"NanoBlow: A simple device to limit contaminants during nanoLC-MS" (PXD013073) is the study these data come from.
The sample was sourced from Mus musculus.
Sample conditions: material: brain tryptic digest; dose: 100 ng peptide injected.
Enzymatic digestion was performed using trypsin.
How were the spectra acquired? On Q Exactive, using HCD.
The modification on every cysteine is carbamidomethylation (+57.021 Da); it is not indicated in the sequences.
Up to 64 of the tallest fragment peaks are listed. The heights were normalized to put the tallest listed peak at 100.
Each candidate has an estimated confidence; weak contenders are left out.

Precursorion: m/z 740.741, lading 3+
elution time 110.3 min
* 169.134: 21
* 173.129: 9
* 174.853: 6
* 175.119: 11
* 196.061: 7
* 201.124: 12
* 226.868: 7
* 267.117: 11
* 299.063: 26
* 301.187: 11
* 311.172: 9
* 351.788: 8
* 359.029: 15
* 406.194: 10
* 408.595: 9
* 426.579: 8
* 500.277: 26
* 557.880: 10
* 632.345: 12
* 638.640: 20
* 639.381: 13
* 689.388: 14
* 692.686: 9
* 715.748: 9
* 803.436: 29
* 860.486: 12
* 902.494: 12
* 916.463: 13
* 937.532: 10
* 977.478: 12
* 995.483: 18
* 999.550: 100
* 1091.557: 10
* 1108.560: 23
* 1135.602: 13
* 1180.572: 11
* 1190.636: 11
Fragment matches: 406.194 is y4 | 689.388 is y7 +GLL | 803.436 is y8 +N | 902.494 is y9 +V | 999.550 is y10 +P | 500.277 is y10 2+ | 632.345 is b6 | 995.483 is b9 +FES | 1108.560 is b10 +L | 977.478 is b9-H2O | 1091.557 is b10-NH3 | 173.129 is internal SL-CO | 201.124 is internal SL | 311.172 is internal PVN
Matches:
1. AKFDGIFESLLPVNGLLSGDK, probability 90%
Calculated mass: 2219.1838 Da | Explained intensity: 52% | Protein's organism: Mus musculus | Order not shown by the fragments: A1-I6, F7-S9, G15-L17, S18-K21